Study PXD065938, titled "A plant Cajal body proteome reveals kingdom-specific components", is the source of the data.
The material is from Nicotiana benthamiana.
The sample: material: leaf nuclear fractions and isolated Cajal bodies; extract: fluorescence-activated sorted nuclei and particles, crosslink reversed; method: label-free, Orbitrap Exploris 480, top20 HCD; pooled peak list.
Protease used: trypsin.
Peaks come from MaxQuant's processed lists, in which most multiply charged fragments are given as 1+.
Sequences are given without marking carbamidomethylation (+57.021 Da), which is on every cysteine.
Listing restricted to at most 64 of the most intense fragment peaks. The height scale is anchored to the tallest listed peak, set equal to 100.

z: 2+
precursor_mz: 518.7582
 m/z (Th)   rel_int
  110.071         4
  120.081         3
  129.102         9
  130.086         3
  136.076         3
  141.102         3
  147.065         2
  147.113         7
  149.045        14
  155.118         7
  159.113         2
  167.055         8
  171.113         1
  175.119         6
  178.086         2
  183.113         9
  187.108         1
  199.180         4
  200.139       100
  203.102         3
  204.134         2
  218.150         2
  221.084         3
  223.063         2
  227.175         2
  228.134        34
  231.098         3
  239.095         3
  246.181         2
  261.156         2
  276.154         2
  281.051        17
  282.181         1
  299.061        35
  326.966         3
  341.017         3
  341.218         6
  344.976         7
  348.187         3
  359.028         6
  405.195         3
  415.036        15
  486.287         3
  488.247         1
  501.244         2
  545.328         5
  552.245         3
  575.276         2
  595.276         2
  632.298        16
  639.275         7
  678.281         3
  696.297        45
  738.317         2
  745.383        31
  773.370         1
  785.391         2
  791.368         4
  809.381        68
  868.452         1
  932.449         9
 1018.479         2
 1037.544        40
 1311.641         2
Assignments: 147.113: y1; 261.156: y2; 348.187: y3; 552.245: y5; 639.275: y6; 696.297: y7; 809.381: y8; 405.195: y8^2+; 228.134: b2; 341.218: b3; 129.102: y1-H2O; 130.086: y1-NH3; 488.247: y5-CH4SO; 575.276: y6-CH4SO; 632.298: y7-CH4SO; 678.281: y7-H2O; 745.383: y8-CH4SO; 791.368: y8-H2O; 200.139: a2; 171.113: LG internal; 199.180: IL-CO internal; 227.175: IL internal
What it could be:
* NILGSGM[Oxidation]SNK - firm
Chemical formula: C41H73N13O16S
Mass error: -0.0 ppm
Intensity explained: 59%
Bond coverage: 7 of 9
Observed mass: 1035.502 Da